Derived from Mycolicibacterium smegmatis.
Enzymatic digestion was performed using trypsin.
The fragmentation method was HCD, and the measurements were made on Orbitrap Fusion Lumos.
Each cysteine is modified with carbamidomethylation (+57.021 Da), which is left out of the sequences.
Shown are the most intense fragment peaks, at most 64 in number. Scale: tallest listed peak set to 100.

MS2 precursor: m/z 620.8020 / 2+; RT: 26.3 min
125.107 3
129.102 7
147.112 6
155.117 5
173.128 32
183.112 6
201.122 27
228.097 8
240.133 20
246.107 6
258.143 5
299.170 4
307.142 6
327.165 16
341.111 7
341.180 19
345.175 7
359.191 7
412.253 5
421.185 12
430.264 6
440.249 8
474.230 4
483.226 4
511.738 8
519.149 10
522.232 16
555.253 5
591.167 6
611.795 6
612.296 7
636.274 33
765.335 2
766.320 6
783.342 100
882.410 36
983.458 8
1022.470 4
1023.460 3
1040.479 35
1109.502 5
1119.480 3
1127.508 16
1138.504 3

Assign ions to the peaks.
m/z 129.10: y1-H2O
m/z 147.11: y1
m/z 173.13: a2
m/z 183.11: b2-H2O
m/z 201.12: b2
m/z 228.10: internal SGT-H2O
m/z 240.13: b3-H2O
m/z 246.11: internal SGT
m/z 258.14: b3
m/z 307.14: y2
m/z 341.18: b4-H2O
m/z 345.18: internal SGTV
m/z 359.19: b4
m/z 421.19: y4
m/z 440.25: b5-H2O
m/z 483.23: y9-H2O²⁺
m/z 511.74: y10-H2O²⁺
m/z 522.23: y5
m/z 555.25: y11-H2O²⁺
m/z 611.80: precursor-H2O²⁺
m/z 612.30: precursor-H2O²⁺ 13C
m/z 636.27: y6
m/z 765.34: y7-H2O
m/z 766.32: y7-NH3
m/z 783.34: y7
m/z 882.41: y8
m/z 983.46: y9
m/z 1022.47: y10-H2O
m/z 1023.46: y10-NH3
m/z 1040.48: y10
m/z 1109.50: y11-H2O
m/z 1127.51: y11

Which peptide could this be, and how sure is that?
LSGTVFNTGGCK
How sure: 99%

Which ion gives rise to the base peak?
At m/z 783.342: y7, corresponding to the last 7 residues (FNTGGCK), charge 1+.

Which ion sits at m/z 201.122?
That's b2 at m/z 201.122, in other words the first 2 residues (LS), charge 1+.

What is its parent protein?
Monooxygenase (MSMEG_1030, A0QR91), residues 444 to 455; number of other genes with the same peptide: 1.

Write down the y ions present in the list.
y1, y2, y4, y5, y6, y7, y8, y9, y10 and y11.